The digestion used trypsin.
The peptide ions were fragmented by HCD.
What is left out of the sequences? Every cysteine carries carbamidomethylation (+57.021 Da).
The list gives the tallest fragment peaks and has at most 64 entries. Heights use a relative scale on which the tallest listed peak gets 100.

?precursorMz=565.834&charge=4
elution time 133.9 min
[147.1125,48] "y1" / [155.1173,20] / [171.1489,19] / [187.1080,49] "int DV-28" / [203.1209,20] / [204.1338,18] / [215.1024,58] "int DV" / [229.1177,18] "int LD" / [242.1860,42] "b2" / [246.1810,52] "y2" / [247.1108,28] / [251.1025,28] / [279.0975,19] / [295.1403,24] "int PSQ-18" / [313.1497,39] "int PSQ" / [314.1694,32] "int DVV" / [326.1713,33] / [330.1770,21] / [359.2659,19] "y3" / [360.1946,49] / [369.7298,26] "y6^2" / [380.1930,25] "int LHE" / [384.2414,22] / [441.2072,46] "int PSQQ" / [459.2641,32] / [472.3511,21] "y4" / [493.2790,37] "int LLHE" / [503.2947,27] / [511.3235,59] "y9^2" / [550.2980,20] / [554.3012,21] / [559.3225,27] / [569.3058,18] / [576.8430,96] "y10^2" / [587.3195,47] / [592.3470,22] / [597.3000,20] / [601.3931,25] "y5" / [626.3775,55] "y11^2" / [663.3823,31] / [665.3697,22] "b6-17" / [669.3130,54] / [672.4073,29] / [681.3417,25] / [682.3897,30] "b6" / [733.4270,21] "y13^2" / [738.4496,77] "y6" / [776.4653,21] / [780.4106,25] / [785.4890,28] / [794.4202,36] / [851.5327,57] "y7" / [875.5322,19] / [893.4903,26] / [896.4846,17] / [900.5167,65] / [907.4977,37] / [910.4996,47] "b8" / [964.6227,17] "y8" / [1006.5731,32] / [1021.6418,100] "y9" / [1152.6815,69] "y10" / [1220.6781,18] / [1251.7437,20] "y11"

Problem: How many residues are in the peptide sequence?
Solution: It has 20 residues.

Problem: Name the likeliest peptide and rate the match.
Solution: IKPSQQLDVVMGLLHEIIVK (confident)